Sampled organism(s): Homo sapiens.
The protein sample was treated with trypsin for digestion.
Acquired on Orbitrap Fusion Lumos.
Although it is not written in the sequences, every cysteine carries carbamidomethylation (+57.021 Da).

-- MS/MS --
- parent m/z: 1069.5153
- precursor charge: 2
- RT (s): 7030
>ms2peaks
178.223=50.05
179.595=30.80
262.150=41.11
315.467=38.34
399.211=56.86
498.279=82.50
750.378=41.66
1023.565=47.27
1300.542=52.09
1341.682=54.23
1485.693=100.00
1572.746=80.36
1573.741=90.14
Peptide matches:
- LFSAFSGSSDWDNLIVHSR - 0.90
Mods: none | Theoretical neutral mass: 2137.0229 Da | Precursor error: -3.2 ppm | Backbone bonds with an ion: 6 of 18 | Organism: Homo sapiens | Precursor neutral mass: 2137.016 Da
Assigned peaks: y2 262.15; y3 399.21; y4 498.28; b12 1300.54; y13 1485.69; y14 1572.75; y14 M+1 1573.74